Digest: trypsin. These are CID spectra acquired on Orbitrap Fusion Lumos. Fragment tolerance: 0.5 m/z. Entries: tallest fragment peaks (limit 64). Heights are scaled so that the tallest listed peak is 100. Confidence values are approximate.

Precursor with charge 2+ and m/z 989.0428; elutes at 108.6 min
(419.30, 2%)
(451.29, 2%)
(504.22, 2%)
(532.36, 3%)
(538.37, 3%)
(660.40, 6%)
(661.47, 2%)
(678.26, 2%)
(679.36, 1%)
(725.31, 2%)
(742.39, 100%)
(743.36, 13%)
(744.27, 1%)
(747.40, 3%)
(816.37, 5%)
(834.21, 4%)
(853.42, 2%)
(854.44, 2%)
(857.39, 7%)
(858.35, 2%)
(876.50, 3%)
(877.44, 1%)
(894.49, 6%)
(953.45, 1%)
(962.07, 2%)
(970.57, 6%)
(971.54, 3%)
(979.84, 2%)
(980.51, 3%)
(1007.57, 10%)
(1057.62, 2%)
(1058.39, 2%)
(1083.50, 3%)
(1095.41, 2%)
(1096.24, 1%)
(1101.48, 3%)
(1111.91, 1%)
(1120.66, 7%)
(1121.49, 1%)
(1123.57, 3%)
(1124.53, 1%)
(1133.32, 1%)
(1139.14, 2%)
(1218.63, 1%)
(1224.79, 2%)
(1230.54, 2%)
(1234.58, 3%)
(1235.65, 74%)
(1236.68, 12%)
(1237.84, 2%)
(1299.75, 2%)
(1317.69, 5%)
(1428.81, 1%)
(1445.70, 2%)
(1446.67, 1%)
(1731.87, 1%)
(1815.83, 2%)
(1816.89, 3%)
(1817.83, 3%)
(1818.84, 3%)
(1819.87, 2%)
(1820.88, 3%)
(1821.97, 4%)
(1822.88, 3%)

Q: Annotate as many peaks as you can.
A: 742.39 y7 | 857.39 y8 +D | 970.57 y9 +L | 1083.50 y10 +L | 1317.69 y12 +SF | 1445.70 y13 +Q | 419.30 b2 +(tmtpro)-GG | 532.36 b3 +L | 660.40 b4 +Q | 747.40 b5 +S | 894.49 b6 +F | 1007.57 b7 +L | 1120.66 b8 +L | 1235.65 b9 +D | 1731.87 b14 | 725.31 y7-NH3 | 1299.75 y12-H2O | 876.50 b6-H2O | 661.47 b4 isotope | 743.36 y7 isotope | 858.35 y8 isotope | 971.54 y9 isotope | 1121.49 b8 isotope | 1236.68 b9 isotope | 1446.67 y13 isotope

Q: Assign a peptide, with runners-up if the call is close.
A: (tmtpro)-GGLQSFLLDPAQAEAR, probability 0.99

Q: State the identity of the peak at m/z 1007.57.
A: The peak at m/z 1007.57 is the ion b7, which here means the first 7 residues (GGLQSFL), charge 1+.

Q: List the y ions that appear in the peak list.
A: y7, y8, y9, y10, y12 and y13.

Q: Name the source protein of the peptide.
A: Isoform L of Band 4.1-like protein 1 (Epb41l1, Q9WTP0-2), residues 748 to 763 (shared; other genes: 1).

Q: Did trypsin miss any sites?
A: No site was missed.